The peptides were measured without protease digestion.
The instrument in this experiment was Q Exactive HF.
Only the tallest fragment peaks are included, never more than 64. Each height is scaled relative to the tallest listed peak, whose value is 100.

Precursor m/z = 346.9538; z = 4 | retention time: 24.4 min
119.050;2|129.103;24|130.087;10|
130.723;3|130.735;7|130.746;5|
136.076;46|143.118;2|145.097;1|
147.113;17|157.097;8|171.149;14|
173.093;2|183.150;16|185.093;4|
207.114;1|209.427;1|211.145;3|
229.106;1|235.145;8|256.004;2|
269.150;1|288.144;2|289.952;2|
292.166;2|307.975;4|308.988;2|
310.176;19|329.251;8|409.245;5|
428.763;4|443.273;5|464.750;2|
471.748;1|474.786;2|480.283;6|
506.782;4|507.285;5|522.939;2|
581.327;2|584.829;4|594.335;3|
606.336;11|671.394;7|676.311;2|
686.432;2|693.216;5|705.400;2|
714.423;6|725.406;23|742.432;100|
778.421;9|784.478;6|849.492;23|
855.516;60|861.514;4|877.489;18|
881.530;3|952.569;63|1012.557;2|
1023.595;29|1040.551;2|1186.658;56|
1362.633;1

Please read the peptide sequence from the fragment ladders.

Precursor: m/z 346.9538; charge: 4+; neutral mass: 1383.786 Da.

In the y series, reading runs from the C-terminus and begins at water plus a proton (19.018):
y1 147.113: +128.095 = K
y2 310.176: +163.063 = Y
y3 409.245: +99.069 = V
y4 480.283: +71.038 = A
y5 581.327: +101.044 = T
y 1023.595: +442.268 = a stretch of undetermined residues
y 1186.658: +163.063 = Y
Last y -> MH+ (whole peptide): 198.14 = maybe V + V

Sequence with mass gaps: <198.14>Y<442.268>TAVYK.

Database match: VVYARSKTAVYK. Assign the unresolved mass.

Gap 198.14 -> VV (198.137)
Gap 442.268 -> ARSK (442.265)
Calculated mass 1383.787 Da; observed 1383.786 Da.

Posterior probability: 99%
Assigned peaks: {"y1-H2O": 129.103, "y1-NH3": 130.087, "Y immonium": 136.076, "y1": 147.113, "a2": 171.149, "y2-H2O": 292.166, "y2": 310.176, "y3": 409.245, "internal ARSK": 443.273, "y4": 480.283, "y5": 581.327, "y10-H2O^2": 584.829, "y9": 1023.595, "y10": 1186.658}